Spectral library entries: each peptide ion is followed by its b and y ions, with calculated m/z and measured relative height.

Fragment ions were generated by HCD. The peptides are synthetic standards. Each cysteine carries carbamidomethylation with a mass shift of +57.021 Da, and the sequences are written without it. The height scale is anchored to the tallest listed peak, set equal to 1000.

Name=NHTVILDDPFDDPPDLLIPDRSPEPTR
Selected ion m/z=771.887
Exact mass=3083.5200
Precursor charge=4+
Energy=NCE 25
mass/charge  Height  assignment
1382.622  120  b12
1089.047  58  y19++
1040.521  112  y18++
966.987  309  y17++
957.475  85  y8
911.464  36  y24+++
909.473  526  y16++
908.447  538  b8
851.960  1000  y15++
829.411  49  b22+++
803.433  409  y14++
793.420  121  b7
764.710  76  y20+++
726.367  385  y19+++
697.394  95  y12++
691.815  42  b12++
686.347  53  y6
678.393  149  b6
640.852  30  y11++
634.301  65  b11++
606.651  32  y16+++
584.309  62  y10++
568.309  828  y15+++
565.309  284  b5
535.958  33  y14+++
527.767  60  y9++
503.254  392  b9++
454.727  68  b8++
452.225  124  b4
397.214  25  b7++
353.157  49  b3
339.700  33  b6++
252.109  77  b2
175.119  54  y1

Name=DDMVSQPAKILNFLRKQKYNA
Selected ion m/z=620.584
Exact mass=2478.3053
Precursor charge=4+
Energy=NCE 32
mass/charge  Height  assignment
1281.706  12  y10
1059.613  21  y18++
1010.079  135  y17++
966.562  28  y16++
902.533  1000  y15++
854.007  80  y14++
818.488  132  y13++
788.767  45  y20+++
754.441  174  y12++
750.424  445  y19+++
706.744  919  y18+++
697.899  120  y11++
673.721  861  y17+++
644.711  44  y16+++
641.357  91  y10++
623.315  13  y5
602.025  682  y15+++
584.335  35  y9++
569.674  16  y14+++
545.995  21  y13+++
495.256  45  y4
461.170  50  b4
367.161  42  y3
362.102  307  b3
231.061  557  b2
204.098  47  y2

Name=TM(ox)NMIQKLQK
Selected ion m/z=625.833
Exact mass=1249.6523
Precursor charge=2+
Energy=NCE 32
mass/charge  Height  assignment
1002.576  888  y8
976.495  105  b8
888.534  394  y7
757.493  635  y6
644.409  503  y5
575.310  175  y9++
516.350  413  y4
494.174  393  b4
388.255  429  y3
363.133  639  b3
275.171  309  y2
249.090  1000  b2
147.113  568  y1

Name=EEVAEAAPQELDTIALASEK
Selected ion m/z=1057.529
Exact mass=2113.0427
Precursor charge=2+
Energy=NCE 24
mass/charge  Height  assignment
1556.817  92  y15
1485.780  209  y14
1414.742  1000  y13
1189.631  52  y11
1060.589  83  y10
947.504  71  y9
878.952  47  y17++
832.477  58  y8
743.393  46  y14++
731.430  38  y7
707.875  61  y13++
700.315  583  b7
629.278  466  b6
618.346  216  y6
558.241  192  b5
547.309  81  y5
434.225  192  y4
429.198  253  b4
363.187  163  y3
358.161  238  b3
259.092  222  b2
147.113  45  y1

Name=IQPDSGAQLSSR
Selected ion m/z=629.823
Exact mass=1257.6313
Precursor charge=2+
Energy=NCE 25
mass/charge  Height  assignment
1017.496  1000  y10
920.443  15  y9
805.416  54  y8
718.384  17  y7
590.326  12  y5
573.281  17  y11++
509.252  674  y10++
462.267  11  y4
349.183  15  y3
262.151  7  y2
242.150  421  b2